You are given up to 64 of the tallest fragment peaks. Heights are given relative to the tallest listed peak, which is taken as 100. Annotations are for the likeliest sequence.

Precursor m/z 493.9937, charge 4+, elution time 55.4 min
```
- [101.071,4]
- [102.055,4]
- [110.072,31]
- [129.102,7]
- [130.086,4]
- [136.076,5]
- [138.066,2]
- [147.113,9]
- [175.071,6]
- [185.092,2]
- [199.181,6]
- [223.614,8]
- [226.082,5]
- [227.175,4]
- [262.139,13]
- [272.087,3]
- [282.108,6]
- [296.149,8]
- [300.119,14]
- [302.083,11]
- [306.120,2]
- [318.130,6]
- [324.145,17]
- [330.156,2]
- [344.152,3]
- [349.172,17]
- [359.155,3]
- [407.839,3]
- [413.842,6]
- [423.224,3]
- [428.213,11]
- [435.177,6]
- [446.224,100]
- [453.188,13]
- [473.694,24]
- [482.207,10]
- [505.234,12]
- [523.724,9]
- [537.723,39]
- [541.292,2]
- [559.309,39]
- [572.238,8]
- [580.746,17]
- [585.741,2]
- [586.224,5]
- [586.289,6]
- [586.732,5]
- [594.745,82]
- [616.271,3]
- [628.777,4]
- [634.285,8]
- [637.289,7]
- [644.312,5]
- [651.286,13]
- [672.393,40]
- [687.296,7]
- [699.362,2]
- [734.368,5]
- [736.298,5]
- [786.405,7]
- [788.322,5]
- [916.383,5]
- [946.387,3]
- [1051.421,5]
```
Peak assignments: 147.113 (y1 +K); 262.139 (y2 +D); 349.172 (y3 +S); 446.224 (y4 +P); 223.614 (y4²⁺); 559.309 (y5 +L); 672.393 (y6 +I); 324.145 (b2 +HW); 453.188 (b3 +E); 687.296 (b5 +PH); 344.152 (b5²⁺); 946.387 (b8 +SGD); 473.694 (b8²⁺); 537.723 (b9²⁺ +Q); 594.745 (b10²⁺ +N); 651.286 (b11²⁺ +I); 129.102 (y1-H2O); 130.086 (y1-NH3); 428.213 (y4-H2O); 435.177 (b3-H2O); 585.741 (b10-H2O²⁺); 296.149 (a2); 185.092 (int(PS)); 199.181 (int(II-CO)); 227.175 (int(II)); 282.108 (int(PSD-H2O)); 300.119 (int(PSD)); 101.071 (imm(Q)); 102.055 (imm(E)); 110.072 (imm(H))
Rank 1: HWEPHSGDQNIILPSDK 99%
Chemical formula: C87H129N25O28; Monoisotopic mass: 1971.9439 Da; Precursor mass error: +0.9 ppm; Intensity explained: 74%; Cleavages seen: 12 of 16; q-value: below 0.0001; Protein's organism: Arabidopsis thaliana; Observed mass: 1971.946 Da

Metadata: The sample derives from Arabidopsis thaliana. The sample: strain: Columbia-0; genotype: wild type. The protease here was trypsin. The fragmentation method was HCD, and the measurements were made on Q Exactive HF.